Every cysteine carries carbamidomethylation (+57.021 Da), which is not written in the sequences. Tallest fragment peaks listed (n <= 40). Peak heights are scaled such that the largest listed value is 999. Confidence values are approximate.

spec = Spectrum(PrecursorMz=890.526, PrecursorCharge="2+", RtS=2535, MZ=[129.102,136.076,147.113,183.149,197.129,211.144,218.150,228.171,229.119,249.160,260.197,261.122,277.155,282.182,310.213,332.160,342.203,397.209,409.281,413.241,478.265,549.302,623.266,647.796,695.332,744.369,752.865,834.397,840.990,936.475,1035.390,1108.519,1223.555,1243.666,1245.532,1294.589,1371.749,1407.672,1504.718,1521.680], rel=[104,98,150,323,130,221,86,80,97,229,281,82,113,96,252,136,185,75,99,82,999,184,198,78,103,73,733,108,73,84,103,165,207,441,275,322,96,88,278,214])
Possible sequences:
#1 VPIVKPQVASWELSVK | fairly confident, 90%
Modified residues: none
Chemical formula: C84H138N20O22
Theoretical neutral mass: 1779.0295 Da
Matched intensity: 17%
Protein match: Propionyl-CoA carboxylase alpha chain, mitochondrial (PCCA, A0A3Q1LYL5)
Residues: 551-566
Observed mass: 1779.037 Da
Order not fixed by the main ion series: P6-V15
Identified fragments:
129.10,y1-H2O
147.11,y1
197.13,b2
228.17,y2-H2O
310.21,b3
409.28,b4
840.99,y15++
1243.67,y11

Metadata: Sample organism: Bos taurus. Digestion was done with trypsin. The mass spectrometer used was Q Exactive HF, with HCD as the fragmentation method.